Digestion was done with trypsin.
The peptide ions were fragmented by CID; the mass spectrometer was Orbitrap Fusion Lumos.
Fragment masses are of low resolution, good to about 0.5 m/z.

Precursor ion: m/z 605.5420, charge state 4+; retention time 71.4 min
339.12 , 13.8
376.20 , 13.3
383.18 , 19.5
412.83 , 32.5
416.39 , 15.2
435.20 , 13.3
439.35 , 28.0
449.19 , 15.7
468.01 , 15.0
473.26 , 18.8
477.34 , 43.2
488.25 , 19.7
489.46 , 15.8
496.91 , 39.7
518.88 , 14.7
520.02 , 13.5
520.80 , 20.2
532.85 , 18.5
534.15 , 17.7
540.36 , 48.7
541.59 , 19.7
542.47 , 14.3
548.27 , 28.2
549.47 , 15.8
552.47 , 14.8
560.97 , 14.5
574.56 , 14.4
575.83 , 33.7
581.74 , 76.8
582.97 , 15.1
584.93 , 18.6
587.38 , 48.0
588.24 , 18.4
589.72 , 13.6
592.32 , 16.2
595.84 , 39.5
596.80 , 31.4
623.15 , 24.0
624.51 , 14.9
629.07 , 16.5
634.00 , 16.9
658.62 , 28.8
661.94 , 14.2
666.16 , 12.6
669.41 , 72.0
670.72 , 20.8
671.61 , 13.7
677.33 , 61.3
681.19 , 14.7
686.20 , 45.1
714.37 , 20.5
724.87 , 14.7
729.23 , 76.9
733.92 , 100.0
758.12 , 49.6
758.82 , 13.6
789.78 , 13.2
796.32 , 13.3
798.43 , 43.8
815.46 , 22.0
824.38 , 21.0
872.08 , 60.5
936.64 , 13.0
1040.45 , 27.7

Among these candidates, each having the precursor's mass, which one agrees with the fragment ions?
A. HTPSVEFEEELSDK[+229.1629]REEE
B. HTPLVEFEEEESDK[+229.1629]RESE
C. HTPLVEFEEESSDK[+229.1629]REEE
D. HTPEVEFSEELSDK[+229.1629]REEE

B

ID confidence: confident, 99%
Ions assigned: y5^2 (439.35); y6^2 (496.91); y7^2 (540.36); y9^2 (669.41); y10^2 (733.92); y11^2 (798.43); y12^2 (872.08); y12^3 (581.74); y13^2 (936.64); b4 (449.19); b5 (548.27); b6 (677.33); b6^2 (339.12); b7 (824.38); b7^2 (412.83); b8^2 (477.34); b11^2 (670.72); b12^2 (714.37); b15^3 (686.20); b16^3 (729.23); b17^3 (758.12); b11-18^2 (661.94); b9-18^2 or y11^3 (532.85)